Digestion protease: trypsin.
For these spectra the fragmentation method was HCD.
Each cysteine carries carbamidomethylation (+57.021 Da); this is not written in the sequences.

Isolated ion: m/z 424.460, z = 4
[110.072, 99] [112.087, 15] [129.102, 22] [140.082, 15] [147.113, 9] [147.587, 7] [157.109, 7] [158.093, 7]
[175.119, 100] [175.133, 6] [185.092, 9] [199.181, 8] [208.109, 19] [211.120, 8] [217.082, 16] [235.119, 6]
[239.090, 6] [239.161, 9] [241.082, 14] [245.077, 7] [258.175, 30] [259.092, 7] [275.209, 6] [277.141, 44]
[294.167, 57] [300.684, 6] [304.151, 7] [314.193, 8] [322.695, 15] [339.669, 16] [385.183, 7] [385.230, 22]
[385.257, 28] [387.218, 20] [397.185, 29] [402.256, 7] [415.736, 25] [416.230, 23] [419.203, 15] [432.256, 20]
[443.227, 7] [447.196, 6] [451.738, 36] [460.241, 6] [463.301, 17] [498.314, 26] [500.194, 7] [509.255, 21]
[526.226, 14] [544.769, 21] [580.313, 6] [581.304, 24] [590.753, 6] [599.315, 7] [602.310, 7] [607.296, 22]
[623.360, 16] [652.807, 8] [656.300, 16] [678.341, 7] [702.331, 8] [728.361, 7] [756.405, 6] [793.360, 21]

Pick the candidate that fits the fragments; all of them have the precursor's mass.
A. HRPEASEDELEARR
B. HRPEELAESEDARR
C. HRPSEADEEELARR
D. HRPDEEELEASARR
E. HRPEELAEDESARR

C, i.e. HRPSEADEEELARR. Matched b and y fragment ions: 11 for A, 5 for B, 19 for C, 6 for D and 5 for E.

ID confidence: 99%
Peak annotations: 175.119 [y1]; 402.256 [y3]; 258.175 [y4^2]; 322.695 [y5^2]; 387.218 [y6^2]; 451.738 [y7^2]; 509.255 [y8^2]; 544.769 [y9^2]; 652.807 [y11^2]; 294.167 [b2]; 147.587 [b2^2]; 607.296 [b5]; 304.151 [b5^2]; 678.341 [b6]; 339.669 [b6^2]; 793.360 [b7]; 397.185 [b7^2]; 526.226 [b9^2]; 590.753 [b10^2]; 157.109 [y1-H2O]; 158.093 [y1-NH3]; 314.193 [y2-NH3]; 385.230 [y3-NH3]; 498.314 [y4-NH3]; 756.405 [y6-NH3]; 443.227 [y7-NH3^2]; 277.141 [b2-NH3]; 460.241 [b4-H2O]; 185.092 [internal PS]; 217.082 [internal SE]; 241.082 [internal EE-H2O]; 245.077 [internal DE]; 259.092 [internal EE]; 110.072 [immonium H]; 112.087 [immonium R-NH3]